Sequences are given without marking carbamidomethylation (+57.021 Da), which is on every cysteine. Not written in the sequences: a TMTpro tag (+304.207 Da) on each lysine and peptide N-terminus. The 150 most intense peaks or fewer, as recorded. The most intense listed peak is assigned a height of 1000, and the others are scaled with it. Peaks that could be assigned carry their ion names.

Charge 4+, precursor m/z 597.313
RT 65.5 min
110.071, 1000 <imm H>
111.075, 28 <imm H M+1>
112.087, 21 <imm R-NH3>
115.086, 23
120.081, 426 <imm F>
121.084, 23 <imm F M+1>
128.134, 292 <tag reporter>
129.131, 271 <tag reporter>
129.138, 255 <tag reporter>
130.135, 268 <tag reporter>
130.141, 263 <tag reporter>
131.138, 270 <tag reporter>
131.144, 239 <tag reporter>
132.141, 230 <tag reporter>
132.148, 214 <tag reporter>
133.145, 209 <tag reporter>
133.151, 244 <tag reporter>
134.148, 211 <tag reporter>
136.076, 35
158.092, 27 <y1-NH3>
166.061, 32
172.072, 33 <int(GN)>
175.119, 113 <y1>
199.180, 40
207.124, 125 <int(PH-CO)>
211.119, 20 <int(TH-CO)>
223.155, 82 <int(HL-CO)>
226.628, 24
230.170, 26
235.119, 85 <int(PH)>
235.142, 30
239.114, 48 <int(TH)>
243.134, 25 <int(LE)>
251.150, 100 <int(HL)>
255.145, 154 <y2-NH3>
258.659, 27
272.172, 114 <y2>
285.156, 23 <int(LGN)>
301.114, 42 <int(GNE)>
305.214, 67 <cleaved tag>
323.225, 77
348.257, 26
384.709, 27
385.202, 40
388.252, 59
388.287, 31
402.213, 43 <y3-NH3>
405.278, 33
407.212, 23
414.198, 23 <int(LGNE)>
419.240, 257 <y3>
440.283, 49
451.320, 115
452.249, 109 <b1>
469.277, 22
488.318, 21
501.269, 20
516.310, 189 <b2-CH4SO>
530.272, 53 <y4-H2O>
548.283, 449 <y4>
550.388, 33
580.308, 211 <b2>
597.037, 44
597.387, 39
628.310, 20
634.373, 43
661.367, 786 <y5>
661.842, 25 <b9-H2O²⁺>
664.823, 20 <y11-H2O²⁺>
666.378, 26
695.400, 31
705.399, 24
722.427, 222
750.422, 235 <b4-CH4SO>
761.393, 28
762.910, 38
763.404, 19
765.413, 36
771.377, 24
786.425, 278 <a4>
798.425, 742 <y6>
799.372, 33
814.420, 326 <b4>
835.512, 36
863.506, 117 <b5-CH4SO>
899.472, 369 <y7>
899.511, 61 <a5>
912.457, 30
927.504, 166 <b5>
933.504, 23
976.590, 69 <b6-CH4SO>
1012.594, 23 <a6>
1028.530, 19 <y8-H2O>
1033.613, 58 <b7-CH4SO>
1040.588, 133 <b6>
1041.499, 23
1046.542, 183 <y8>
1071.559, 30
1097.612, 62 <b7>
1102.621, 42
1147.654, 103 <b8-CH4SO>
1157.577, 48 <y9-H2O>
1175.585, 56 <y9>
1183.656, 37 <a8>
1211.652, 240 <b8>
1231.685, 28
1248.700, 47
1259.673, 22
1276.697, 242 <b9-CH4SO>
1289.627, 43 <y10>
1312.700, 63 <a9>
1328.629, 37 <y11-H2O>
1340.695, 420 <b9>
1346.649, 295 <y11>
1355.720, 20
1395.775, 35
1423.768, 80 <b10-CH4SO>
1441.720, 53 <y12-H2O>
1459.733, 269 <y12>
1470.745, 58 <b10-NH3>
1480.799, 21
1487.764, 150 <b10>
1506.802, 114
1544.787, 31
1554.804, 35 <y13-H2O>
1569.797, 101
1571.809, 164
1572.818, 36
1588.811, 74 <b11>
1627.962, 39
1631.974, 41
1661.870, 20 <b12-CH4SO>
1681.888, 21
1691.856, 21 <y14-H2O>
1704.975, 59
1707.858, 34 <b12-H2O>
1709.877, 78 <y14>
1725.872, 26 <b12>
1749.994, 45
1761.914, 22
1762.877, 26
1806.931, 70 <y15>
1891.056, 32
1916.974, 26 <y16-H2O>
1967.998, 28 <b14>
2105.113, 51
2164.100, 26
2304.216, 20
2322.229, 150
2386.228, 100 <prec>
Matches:
#1 M(ox)QPHLLGNEFTHLEFPR	99%
PTMs: oxidation on M1
Formula: C102[13C]7H165N27[15N]2O29S
Backbone bonds with an ion: 16 of 16
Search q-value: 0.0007
Observed mass: 2385.223 Da
Specificity: one end was not made by the enzyme
Residues the ladder does not order: none

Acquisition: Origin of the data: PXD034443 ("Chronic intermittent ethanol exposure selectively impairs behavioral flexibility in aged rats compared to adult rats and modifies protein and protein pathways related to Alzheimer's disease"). Organism(s): Rattus norvegicus. The sample: material: hippocampus; time: aged (70 weeks old at start); tmt mix: ethanol gavage and water gavage rats; fraction: 2. Proteins were subjected to digestion with trypsin. Data acquired on Q Exactive HF.